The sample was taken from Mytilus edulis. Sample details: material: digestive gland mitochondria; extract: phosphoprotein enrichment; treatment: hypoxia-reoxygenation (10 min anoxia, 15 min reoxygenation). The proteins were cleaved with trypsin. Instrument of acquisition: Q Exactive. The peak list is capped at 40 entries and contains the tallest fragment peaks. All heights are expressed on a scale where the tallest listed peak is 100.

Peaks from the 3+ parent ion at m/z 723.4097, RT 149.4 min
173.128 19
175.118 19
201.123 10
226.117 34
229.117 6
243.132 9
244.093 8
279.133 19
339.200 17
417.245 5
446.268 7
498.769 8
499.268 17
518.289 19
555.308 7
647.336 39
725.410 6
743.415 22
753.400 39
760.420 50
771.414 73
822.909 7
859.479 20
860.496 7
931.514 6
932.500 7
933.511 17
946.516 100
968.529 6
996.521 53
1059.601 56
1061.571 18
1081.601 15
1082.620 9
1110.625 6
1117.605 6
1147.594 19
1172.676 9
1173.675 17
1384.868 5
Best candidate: EQRPLFPQILSVLETLER
Probability: 99%
Lower-ranked matches: none close
Chemical formula: C98H162N26O29
Mass error: +3.3 ppm
Share of listed intensity explained: 75%
Bonds covered: 10 of 17
Source protein: non-specific serine/threonine protein kinase (MEDL_29255, A0A8S3S356)
Position in protein: 670-687
Taxon: Mytilus edulis
Precursor neutral mass: 2167.207 Da
Order taken from the database: E1-F6, P7-Q8, L16-E17
Assigned peaks: y1 +R 175.118; y3 +LE 417.245; y4 +T 518.289; y5 +E 647.336; y6 +L 760.420; y7 +V 859.479; y8 +S 946.516; y9 +L 1059.601; y10 +I 1172.676; b6 771.414; b8 +PQ 996.521; b8^2+ 498.769; b9^2+ +I 555.308; b6-18 753.400; a6 743.415; a8 968.529; internal LS-28 173.128; internal LS 201.123; internal PQ 226.117; internal LE 243.132; internal PQI 339.200